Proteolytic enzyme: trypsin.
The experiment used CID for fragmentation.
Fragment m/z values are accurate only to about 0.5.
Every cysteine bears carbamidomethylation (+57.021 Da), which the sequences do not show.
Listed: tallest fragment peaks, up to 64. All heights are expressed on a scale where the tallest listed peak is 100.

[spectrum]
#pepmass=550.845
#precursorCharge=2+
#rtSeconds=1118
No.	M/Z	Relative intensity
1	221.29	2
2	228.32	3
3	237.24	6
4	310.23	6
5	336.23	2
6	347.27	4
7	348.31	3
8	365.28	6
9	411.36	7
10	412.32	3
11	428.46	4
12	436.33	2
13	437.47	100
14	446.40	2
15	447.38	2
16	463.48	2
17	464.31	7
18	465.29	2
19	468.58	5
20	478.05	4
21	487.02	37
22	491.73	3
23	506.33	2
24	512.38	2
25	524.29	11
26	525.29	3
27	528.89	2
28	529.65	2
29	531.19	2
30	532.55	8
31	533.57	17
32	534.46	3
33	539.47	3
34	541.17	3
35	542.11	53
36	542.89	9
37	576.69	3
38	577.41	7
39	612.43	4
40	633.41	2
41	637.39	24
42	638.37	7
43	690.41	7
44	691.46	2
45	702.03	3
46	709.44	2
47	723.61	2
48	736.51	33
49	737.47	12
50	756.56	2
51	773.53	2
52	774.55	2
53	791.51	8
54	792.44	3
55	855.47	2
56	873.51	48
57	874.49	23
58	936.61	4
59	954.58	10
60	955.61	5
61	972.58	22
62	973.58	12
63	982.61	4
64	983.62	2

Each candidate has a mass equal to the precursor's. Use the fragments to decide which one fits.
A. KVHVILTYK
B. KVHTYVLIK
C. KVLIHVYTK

A fits best.

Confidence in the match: 99%
Annotation: 228.32 = b(2), 310.23 = y(2), 347.27 = b(3)-18, 365.28 = b(3), 411.36 = y(3), 437.47 = y(7)^2, 464.31 = b(4), 465.29 = b(4) 13C, 487.02 = y(8)^2, 506.33 = y(4)-18, 524.29 = y(4), 525.29 = y(4) 13C, 542.11 = precursor-18^2, 577.41 = b(5), 637.39 = y(5), 638.37 = y(5) 13C, 690.41 = b(6), 691.46 = b(6) 13C, 736.51 = y(6), 737.47 = y(6) 13C, 773.53 = b(7)-18, 791.51 = b(7), 792.44 = b(7) 13C, 855.47 = y(7)-18, 873.51 = y(7), 874.49 = y(7) 13C, 936.61 = b(8)-18, 954.58 = b(8), 972.58 = y(8), 973.58 = y(8) 13C